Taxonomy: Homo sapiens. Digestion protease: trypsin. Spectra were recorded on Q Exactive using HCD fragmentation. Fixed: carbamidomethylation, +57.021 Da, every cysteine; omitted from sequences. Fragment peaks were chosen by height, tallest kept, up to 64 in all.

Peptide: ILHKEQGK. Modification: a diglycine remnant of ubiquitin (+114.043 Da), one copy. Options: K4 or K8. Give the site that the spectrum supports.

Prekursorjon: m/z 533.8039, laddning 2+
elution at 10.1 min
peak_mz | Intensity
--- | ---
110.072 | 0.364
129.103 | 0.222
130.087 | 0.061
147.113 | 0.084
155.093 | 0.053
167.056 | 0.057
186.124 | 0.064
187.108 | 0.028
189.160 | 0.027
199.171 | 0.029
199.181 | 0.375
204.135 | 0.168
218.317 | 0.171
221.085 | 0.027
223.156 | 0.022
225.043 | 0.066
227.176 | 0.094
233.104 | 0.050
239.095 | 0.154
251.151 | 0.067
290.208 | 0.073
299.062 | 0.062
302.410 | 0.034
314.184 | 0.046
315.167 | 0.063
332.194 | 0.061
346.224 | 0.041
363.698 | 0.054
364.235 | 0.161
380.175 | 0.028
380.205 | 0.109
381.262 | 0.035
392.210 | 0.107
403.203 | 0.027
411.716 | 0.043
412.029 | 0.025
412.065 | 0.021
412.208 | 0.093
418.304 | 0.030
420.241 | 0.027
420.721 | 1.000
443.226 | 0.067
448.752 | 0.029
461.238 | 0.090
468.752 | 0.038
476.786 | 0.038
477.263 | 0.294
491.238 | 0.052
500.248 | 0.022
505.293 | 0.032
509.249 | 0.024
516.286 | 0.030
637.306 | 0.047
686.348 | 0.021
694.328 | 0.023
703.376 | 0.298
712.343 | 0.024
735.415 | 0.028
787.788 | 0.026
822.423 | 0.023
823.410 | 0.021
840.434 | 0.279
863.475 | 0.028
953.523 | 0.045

The modification sits at K4, so the peptide is ILHK[GG]EQGK. y1 at 147.113, y2 at 204.135 and y4 at 461.238 will fit K4 but will not fit K8.

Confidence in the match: 99%
What each peak is: [(110.072, "immonium H"), (129.103, "y1-18"), (130.087, "y1-17"), (147.113, "y1"), (186.124, "y2-18"), (187.108, "y2-17"), (199.181, "a2"), (204.135, "y2"), (223.156, "int(LH-28)"), (227.176, "b2"), (251.151, "int(LH)"), (314.184, "y3-18"), (315.167, "y3-17"), (332.194, "y3"), (346.224, "b3-18"), (364.235, "b3"), (380.205, "int(HK[GG])"), (411.716, "y6-18^2"), (412.208, "y6-17^2"), (420.721, "y6^2"), (443.226, "y4-18"), (461.238, "y4"), (468.752, "y7-17^2"), (477.263, "y7^2"), (491.238, "int(HK[GG]E-18)"), (500.248, "int(K[GG]EQ)"), (509.249, "int(HK[GG]E)"), (637.306, "int(HK[GG]EQ)"), (686.348, "y5-17"), (703.376, "y5"), (735.415, "b5"), (822.423, "y6-18"), (823.410, "y6-17"), (840.434, "y6"), (863.475, "b6"), (953.523, "y7")]